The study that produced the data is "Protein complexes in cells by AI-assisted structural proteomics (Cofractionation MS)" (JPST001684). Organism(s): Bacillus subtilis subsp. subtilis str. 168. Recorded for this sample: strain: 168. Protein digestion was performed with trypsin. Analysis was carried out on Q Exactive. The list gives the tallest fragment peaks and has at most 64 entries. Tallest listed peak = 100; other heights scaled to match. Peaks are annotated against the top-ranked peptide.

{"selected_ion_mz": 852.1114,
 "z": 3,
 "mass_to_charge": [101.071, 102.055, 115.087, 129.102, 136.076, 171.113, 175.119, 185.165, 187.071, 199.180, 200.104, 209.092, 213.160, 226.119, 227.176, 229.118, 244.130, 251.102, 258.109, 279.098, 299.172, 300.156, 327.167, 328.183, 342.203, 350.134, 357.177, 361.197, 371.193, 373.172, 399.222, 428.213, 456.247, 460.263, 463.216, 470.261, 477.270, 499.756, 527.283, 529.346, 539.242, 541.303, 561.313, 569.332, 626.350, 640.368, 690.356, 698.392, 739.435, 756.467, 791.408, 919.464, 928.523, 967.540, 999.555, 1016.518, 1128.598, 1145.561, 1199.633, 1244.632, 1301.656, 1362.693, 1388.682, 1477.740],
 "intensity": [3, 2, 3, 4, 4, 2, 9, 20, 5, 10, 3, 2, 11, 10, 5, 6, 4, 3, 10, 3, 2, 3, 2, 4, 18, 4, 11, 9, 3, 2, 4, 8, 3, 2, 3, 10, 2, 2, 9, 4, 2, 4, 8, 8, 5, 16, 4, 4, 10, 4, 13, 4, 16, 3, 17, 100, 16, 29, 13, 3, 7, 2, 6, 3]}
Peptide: no peptide assigned
Observed mass: 2553.312 Da